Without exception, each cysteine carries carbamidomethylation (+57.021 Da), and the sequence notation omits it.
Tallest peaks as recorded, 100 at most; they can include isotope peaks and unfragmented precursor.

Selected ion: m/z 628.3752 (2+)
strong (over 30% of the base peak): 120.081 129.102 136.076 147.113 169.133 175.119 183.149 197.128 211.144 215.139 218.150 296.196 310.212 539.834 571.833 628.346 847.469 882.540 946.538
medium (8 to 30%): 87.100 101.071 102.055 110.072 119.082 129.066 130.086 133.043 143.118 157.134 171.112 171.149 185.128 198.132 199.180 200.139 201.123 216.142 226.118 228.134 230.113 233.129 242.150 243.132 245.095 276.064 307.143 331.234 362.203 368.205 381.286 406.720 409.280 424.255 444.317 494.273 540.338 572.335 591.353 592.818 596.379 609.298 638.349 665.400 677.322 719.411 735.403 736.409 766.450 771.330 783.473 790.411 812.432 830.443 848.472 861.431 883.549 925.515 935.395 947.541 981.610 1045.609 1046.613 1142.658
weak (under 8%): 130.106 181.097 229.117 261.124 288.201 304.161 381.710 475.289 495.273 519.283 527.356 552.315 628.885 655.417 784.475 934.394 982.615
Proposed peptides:
1. LPVVQQM(+15.99)ILAK 0.99
Formula: C57H102N14O15S | Calculated mass: 1254.7370 Da | Precursor mass error: -0.9 ppm | Neutral mass: 1254.736 Da | Residues the ladder does not order: none
Peak annotations: 101.071: Q immonium, 129.102: y_1-H2O, 130.086: y_1-NH3, 130.106: y_1-H2O+i, 147.113: y_1, 183.149: a_2, 200.139: y_2-H2O, 201.123: y_2-NH3, 211.144: b_2, 218.150: y_2, 296.196: int. PVV, 310.212: b_3, 331.234: y_3, 381.286: a_4, 409.280: b_4, 424.255: int. PVVQ, 444.317: y_4, 527.356: y_5-CH4SO, 539.834: y_10-CH4SO^2, 540.338: y_10-CH4SO^2+i, 552.315: int. PVVQQ, 571.833: y_10^2, 572.335: y_10^2+i, 591.353: y_5, 596.379: precursor-CH4SO^2, 655.417: y_6-CH4SO, 665.400: b_6, 719.411: y_6, 783.473: y_7-CH4SO, 784.475: y_7-CH4SO+i, 812.432: b_7, 830.443: y_7-NH3, 847.469: y_7, 848.472: y_7+i, 882.540: y_8-CH4SO, 883.549: y_8-CH4SO+i, 925.515: b_8, 946.538: y_8, 947.541: y_8+i, 981.610: y_9-CH4SO, 982.615: y_9-CH4SO+i, 1045.609: y_9, 1046.613: y_9+i, 1142.658: y_10

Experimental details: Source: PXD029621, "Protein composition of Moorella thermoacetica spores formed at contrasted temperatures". Sample: Moorella thermoacetica ATCC 39073. Conditions of this sample: strain: ATCC 39073; material: spores; treatment: sporulation at 55 °C; medium: meat liver agar; extract: total spore protein extract. Peptides were produced with trypsin as the protease. Instrument: Exactive Plus (fragmentation by HCD).